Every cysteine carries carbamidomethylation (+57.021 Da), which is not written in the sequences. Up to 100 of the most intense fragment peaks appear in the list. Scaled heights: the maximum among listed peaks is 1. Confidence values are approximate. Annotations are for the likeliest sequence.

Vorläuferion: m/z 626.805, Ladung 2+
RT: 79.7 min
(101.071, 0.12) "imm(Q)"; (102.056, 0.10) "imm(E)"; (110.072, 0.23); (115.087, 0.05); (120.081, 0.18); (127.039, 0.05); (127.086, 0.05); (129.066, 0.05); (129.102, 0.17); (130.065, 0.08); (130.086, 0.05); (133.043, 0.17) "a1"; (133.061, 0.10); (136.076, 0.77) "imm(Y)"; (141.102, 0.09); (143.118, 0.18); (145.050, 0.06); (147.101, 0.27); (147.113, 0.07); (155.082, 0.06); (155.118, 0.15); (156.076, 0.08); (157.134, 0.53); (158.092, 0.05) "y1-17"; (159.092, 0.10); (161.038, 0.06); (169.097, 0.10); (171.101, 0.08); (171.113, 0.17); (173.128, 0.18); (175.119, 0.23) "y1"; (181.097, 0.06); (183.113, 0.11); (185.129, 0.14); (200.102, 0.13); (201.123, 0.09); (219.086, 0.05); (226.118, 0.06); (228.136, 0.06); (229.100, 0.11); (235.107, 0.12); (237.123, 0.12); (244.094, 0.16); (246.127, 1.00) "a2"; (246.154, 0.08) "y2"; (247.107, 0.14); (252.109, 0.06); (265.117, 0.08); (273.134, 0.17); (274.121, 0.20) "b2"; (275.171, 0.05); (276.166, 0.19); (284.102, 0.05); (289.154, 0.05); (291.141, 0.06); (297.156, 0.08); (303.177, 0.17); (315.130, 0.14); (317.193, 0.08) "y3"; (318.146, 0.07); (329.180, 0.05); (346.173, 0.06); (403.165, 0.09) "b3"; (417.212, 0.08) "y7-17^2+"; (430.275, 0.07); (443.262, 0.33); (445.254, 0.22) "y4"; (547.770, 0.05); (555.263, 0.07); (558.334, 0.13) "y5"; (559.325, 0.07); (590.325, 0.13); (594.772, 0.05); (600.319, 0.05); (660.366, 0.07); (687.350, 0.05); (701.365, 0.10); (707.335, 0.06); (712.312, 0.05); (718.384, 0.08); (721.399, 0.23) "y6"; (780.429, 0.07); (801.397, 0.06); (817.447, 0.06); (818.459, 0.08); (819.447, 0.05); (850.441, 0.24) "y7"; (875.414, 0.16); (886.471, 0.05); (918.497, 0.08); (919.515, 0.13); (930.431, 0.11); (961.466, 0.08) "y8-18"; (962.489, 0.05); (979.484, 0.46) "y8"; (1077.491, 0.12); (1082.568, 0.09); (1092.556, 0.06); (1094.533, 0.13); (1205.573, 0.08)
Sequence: CLEEYLQAAR 99%
Matched intensity: 34%
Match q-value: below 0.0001
Source protein: Tetratricopeptide repeat protein 29 (p44, A9ZPM1)
Residues: 324-333
Organism: Chlamydomonas reinhardtii
Precursor neutral mass: 1251.595 Da
Residues whose order the peaks leave open: C1-L2
Probable second peptide in the scan: VAYTVQFPAGAK (2+), giving y1 = 147.11, b2 = 171.11, y3 = 275.17, y5 = 443.26, y6 = 590.33, y7 = 718.38

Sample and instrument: Sample from Chlamydomonas reinhardtii. Sample conditions: strain: 21gr (CC-1690, mt+); genotype: wild type; material: cilia. The proteins had been digested by trypsin. Instrument: Q Exactive HF (fragmentation by HCD).